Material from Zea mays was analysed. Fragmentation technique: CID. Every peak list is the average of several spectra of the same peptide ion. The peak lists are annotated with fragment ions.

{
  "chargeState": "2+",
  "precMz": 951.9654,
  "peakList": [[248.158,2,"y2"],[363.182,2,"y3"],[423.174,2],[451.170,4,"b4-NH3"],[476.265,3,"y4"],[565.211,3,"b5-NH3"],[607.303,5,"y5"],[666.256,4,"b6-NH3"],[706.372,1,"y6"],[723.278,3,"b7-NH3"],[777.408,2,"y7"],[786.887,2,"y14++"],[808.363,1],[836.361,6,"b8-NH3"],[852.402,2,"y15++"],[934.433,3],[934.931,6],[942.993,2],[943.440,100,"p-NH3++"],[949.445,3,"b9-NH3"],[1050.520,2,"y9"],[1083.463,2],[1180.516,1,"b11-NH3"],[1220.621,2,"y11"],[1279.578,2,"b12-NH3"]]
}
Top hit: QAMHNTGILC(+57.02)AVMLDTK
Assignment confidence: near certain
PTMs: carbamidomethylation on C10 | Molecular formula: C79H135N23O25S3 | Backbone bonds with an ion: 10 of 16